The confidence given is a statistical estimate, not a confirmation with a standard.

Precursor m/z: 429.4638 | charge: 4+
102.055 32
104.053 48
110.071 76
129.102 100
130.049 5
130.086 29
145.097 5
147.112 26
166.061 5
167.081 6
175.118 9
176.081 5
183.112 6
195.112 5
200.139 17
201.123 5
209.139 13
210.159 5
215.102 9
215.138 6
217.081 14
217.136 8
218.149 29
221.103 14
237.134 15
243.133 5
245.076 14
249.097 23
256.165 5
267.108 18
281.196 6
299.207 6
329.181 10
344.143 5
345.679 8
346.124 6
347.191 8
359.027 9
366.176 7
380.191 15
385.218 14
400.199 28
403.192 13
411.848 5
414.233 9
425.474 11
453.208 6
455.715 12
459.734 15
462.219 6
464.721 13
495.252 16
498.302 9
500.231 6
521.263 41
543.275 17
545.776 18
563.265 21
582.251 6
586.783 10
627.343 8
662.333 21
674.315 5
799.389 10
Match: AKVDEMLEHVTDEAK, 0.99
Elemental formula: C72H119N19O27S | Monoisotopic mass: 1713.8244 Da | Error: +1.0 ppm | Matched intensity: 78% | Bond coverage: 13 of 14 | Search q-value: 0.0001 | Stretches of unproven order: A1-K2
Peak assignments: 147.11 -> y1; 218.15 -> y2; 347.19 -> y3; 462.22 -> y4; 563.27 -> y5; 662.33 -> y6; 799.39 -> y7; 400.20 -> y7 2+; 464.72 -> y8 2+; 521.26 -> y9 2+; 586.78 -> y10 2+; 200.14 -> b2; 299.21 -> b3; 414.23 -> b4; 543.28 -> b5; 674.32 -> b6; 129.10 -> y1-H2O; 130.09 -> y1-NH3; 201.12 -> y2-NH3; 329.18 -> y3-H2O; 455.72 -> y8-H2O 2+; 183.11 -> b2-NH3; 281.20 -> b3-H2O; 209.14 -> HV-CO internal; 215.10 -> VD internal; 215.14 -> LE-CO internal; 217.08 -> TD internal; 237.13 -> HV internal; 243.13 -> LE internal; 245.08 -> DE internal; 249.10 -> EH-H2O internal; 267.11 -> EH internal; 344.14 -> VDE internal; 346.12 -> TDE internal; 366.18 -> EHV internal; 380.19 -> LEH internal; 453.21 -> HVTD internal; 102.06 -> Imm-E; 104.05 -> Imm-M; 110.07 -> Imm-H

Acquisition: Sample source (organism): Brugia malayi. The sample: material: whole worms; time: adult male; treatment: PNGase F deglycosylation in 18O water; extract: total tryptic peptides (no enrichment). Digested with trypsin. What were the spectra measured on? Q Exactive.